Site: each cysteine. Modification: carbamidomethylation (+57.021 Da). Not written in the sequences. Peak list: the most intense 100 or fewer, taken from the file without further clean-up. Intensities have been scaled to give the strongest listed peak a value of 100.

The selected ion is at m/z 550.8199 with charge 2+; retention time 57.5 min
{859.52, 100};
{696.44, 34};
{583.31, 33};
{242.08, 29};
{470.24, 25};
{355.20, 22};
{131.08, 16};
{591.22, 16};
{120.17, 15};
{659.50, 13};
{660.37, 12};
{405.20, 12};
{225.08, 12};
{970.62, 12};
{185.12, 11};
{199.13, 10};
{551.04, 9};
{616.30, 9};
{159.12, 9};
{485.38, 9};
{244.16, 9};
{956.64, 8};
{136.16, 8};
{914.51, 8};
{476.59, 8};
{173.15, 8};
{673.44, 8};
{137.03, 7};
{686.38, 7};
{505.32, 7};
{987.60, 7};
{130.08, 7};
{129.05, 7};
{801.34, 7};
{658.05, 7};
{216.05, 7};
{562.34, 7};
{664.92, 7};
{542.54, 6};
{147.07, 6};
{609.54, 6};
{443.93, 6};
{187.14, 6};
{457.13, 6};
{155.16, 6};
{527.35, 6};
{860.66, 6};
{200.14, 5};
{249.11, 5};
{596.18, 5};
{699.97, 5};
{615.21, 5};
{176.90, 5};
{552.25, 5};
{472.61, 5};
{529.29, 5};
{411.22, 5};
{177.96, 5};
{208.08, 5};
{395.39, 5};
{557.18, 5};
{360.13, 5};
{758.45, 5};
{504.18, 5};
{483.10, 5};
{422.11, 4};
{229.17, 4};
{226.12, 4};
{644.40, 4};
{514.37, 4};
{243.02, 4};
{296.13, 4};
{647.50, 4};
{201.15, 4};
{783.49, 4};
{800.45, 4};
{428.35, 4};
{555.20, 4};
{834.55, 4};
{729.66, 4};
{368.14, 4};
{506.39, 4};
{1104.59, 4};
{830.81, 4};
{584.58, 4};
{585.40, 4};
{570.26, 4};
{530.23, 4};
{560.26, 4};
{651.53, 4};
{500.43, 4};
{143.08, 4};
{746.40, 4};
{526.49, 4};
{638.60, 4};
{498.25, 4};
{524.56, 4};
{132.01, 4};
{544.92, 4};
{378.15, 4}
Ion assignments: [(185.12, "y1 +R(+10.01)"), (355.20, "y3 +LG"), (470.24, "y4 +D"), (583.31, "y5 +I"), (696.44, "y6 +L"), (859.52, "y7 +Y"), (987.60, "y8 +Q"), (405.20, "b3 +LQY"), (746.40, "b6 +LID"), (485.38, "y8-H2O²⁺"), (225.08, "b2-NH3 or y2-NH3"), (242.08, "y2 or b2"), (136.16, "immonium Y"), (860.66, "y7 isotope")]
Proposed peptide: LQYLIDLGR(+10.01)
Confidence in the match: secure
Molecular formula: C44[13C]6H83N9[15N]4O14 | Bond coverage: 7 of 8 | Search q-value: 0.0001 | Neutral mass: 1099.625 Da

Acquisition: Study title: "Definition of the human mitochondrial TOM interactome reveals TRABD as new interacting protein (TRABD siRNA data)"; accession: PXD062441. Source organism: Homo sapiens. Conditions of this sample: strain: HEK293 Flp-In T-REx; material: whole cell lysate; medium: SILAC DMEM high glucose with 10% dialyzed FBS; time: 72 h after siRNA transfection; silac mix: TRABD siRNA versus non-targeting siRNA. enzyme=trypsin. Mass spectrometer Orbitrap Ascend, fragmentation HCD. Fragments were measured at unit resolution, so match them within 0.5 m/z.